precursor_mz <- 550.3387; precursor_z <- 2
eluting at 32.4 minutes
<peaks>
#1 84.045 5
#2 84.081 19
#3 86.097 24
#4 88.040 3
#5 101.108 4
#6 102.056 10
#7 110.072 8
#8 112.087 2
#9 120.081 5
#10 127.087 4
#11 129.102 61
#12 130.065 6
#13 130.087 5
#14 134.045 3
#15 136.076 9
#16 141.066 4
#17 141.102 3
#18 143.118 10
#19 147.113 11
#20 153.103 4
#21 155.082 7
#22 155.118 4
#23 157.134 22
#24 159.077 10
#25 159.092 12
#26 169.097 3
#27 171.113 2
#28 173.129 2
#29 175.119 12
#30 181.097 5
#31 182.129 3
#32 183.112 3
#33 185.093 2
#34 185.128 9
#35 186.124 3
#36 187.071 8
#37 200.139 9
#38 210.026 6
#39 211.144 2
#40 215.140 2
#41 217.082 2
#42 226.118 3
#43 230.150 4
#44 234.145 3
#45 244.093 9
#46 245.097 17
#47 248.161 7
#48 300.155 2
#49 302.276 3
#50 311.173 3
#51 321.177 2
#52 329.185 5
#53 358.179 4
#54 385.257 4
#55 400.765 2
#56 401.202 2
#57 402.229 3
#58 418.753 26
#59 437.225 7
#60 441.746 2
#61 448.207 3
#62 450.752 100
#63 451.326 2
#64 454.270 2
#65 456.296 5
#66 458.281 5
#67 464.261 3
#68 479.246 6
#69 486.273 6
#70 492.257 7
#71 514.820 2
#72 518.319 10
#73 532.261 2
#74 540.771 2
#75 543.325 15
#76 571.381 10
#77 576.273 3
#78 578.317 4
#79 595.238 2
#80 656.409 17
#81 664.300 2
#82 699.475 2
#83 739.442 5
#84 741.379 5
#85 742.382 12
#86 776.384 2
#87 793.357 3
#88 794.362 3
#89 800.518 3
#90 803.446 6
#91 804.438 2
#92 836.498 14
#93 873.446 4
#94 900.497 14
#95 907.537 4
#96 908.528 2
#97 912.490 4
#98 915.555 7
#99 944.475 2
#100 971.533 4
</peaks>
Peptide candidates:
1. ALDTKPIITK | 99%
Elemental formula: C50H90N12O15
Precursor error: -1.8 ppm
Matched intensity: 28%
Cleavages seen: 8 of 9
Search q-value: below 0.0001
Matched peaks:
ion	m/z
y1 +K	147.113
y2 +T	248.161
y5 +PII	571.381
y6 +K	699.475
y7 +T	800.518
y7++	400.765
y8 +D	915.555
y8++	458.281
y9++ +L	514.820
b2 +AL	185.128
b3 +D	300.155
b4 +T	401.202
b7 +KPI	739.442
y1-H2O	129.102
y1-NH3	130.087
y2-H2O	230.150
a2	157.134
immonium K-NH3	84.081
immonium L/I	86.097
immonium D	88.040
immonium K	101.108
Likely interfering peptide: KAPM[+15.9949]LSAPLR, 2+, precursor 550.32. Ions: y1 175.119, b2 200.139, y3 385.257, y4 456.296, y5 543.325, y6 656.409, y7 803.446, y8 900.497, y9 971.533

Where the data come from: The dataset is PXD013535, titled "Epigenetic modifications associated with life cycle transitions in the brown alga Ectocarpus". Biological source: Ectocarpus siliculosus. Sample details: strain: Ec32; material: histones from isolated nuclei; extract: acid-extracted histones, SDS-PAGE gel band, protease digest. The proteins underwent trypsin digestion. Acquired on Q Exactive HF-X with HCD.